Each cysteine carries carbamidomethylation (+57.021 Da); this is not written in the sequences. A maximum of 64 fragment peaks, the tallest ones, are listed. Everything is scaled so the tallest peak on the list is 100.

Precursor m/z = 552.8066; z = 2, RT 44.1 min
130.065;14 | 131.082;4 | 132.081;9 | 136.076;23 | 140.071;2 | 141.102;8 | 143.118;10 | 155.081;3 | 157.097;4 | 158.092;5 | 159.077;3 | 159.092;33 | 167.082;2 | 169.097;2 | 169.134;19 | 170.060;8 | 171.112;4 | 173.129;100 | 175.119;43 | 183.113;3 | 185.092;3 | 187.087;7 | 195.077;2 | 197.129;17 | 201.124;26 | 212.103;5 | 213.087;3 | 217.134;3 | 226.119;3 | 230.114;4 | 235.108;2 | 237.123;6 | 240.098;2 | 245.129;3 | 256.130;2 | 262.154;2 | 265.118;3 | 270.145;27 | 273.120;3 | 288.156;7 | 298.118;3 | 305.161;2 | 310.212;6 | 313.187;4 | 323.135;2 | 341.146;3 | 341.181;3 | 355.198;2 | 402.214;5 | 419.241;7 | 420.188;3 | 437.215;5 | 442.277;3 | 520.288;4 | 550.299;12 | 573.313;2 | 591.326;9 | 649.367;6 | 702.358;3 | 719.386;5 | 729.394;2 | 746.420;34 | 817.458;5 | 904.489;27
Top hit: SLSAPVIFDR 0.99
Molecular formula: C50H81N13O15
Theoretical neutral mass: 1103.5975 Da
Matched intensity: 64%
Bond coverage: 7 of 9
What each peak is:
| m/z | ion |
|---|---|
| 175.119 | y1 |
| 437.215 | y3 |
| 550.299 | y4 |
| 649.367 | y5 |
| 746.420 | y6 |
| 817.458 | y7 |
| 904.489 | y8 |
| 201.124 | b2 |
| 288.156 | b3 |
| 158.092 | y1-NH3 |
| 273.120 | y2-NH3 |
| 420.188 | y3-NH3 |
| 729.394 | y6-NH3 |
| 183.113 | b2-H2O |
| 270.145 | b3-H2O |
| 341.181 | b4-H2O |
| 173.129 | a2 |
| 131.082 | int(SA-CO) |
| 141.102 | int(AP-CO) |
| 159.077 | int(SA) |
| 169.097 | int(AP) |
| 169.134 | int(PV-CO) |
| 197.129 | int(PV) |
| 256.130 | int(SAP) |
| 310.212 | int(PVI) |
| 355.198 | int(SAPV) |

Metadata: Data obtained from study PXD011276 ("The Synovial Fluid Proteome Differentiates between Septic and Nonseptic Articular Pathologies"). This one is from Equus caballus. Recorded for this sample: material: synovial fluid; health: healthy; collection: post mortem, abattoir; extract: ProteoMiner low-abundance protein enrichment, on-bead tryptic digest. The digesting enzyme was trypsin. Instrument of acquisition: Q Exactive.